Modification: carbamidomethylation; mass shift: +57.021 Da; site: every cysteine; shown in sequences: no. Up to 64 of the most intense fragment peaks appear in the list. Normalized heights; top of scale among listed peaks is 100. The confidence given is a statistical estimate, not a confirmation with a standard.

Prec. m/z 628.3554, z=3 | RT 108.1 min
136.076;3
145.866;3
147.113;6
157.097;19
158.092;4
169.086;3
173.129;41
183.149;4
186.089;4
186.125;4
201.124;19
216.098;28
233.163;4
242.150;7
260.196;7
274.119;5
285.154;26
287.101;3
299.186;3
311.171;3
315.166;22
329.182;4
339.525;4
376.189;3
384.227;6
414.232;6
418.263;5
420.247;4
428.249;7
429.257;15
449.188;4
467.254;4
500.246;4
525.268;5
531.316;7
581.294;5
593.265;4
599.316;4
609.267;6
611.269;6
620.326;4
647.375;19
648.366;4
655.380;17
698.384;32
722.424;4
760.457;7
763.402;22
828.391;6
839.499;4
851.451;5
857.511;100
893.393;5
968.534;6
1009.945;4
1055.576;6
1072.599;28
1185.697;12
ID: (carb)-LQVTNVLSQPLTQATVK - good, 90%
Modified residues: carbamylation on the N-terminus; Molecular formula: C82H143N23O27; Theoretical neutral mass: 1882.0524 Da; Error: -4.2 ppm; Backbone bonds with an ion: 11 of 16; Taxon: Homo sapiens; Residues the ladder does not order: T4-N5, S8-Q9, T12-Q13, A14-V16
Peaks accounted for:
  147.113 y1
  418.263 y4
  647.375 y6
  760.457 y7
  857.511 y8
  429.257 y8²⁺
  1072.599 y10
  157.097 b1
  285.154 b2
  384.227 b3
  599.316 b5
  698.384 b6
  201.124 y4-NH3²⁺
  839.499 y8-H2O
  968.534 y9-NH3
  1055.576 y10-NH3
  216.098 internal TN
  311.171 internal QVT-H2O
  315.166 internal VTN
  329.182 internal QVT
  414.232 internal VTNV
  428.249 internal TNVL

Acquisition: This sample is of Homo sapiens origin. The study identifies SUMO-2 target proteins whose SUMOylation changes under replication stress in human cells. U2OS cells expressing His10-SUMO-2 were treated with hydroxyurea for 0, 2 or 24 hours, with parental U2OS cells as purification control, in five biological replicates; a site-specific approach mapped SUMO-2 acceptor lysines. Sample details: strain: U2OS; extract: His10-SUMO-2 conjugate purification (denaturing). The sample was digested using trypsin. The spectra were recorded with HCD fragmentation.